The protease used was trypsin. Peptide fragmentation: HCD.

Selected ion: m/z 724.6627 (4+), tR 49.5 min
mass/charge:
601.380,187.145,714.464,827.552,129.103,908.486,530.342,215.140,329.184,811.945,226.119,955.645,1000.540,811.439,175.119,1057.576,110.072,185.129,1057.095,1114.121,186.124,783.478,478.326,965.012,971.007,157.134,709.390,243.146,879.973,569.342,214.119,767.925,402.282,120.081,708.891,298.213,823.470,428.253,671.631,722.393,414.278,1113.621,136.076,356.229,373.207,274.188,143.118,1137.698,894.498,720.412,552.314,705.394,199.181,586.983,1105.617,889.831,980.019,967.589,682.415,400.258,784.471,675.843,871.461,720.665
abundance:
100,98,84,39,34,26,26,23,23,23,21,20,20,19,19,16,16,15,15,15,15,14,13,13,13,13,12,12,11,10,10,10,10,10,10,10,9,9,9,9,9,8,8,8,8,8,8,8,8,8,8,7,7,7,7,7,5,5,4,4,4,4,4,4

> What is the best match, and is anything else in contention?
* TLNVNKIIALGHSGFEMDKLIAQKVR [99%]

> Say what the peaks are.
y5: 601.380
a2: 187.145
y6: 714.464
y7: 827.552
y16²⁺: 908.486
y4: 530.342
b2: 215.140
b3: 329.184
y14²⁺ 13C: 811.945
y8: 955.645
y18²⁺: 1000.540
y14²⁺: 811.439
y1: 175.119
immonium H: 110.072
internal-IA: 185.129
y19²⁺: 1057.095
y20²⁺ 13C: 1114.121
internal-NV-CO: 186.124
b7: 783.478
y8²⁺: 478.326
y17²⁺: 965.012
b18²⁺: 971.007
internal-IA-CO: 157.134
internal-NK: 243.146
y15²⁺: 879.973
internal-NV: 214.119
y13²⁺: 767.925
y3: 402.282
immonium F: 120.081
internal-IIA: 298.213
y22³⁺: 823.470
b4: 428.253
y7²⁺: 414.278
y20²⁺: 1113.621
internal-NKI: 356.229
y2: 274.188
b11: 1137.698
y24³⁺: 894.498
precursor-NH3⁴⁺: 720.412
y15³⁺: 586.983
b9: 967.589
a4: 400.258
y15-NH3²⁺: 871.461
precursor-NH3⁴⁺ 13C: 720.665

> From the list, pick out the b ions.
b2, b3, b4, b7, b9, b11 and b18.

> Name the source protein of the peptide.
5'-nucleotidase (NT5E, P21589), residues 209 to 234.

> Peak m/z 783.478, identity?
The signal at m/z 783.478 corresponds to b7, namely the first 7 residues (TLNVNKI), charge 1+.

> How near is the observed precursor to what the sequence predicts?
Calc. m/z 724.6614, error +1.8 ppm.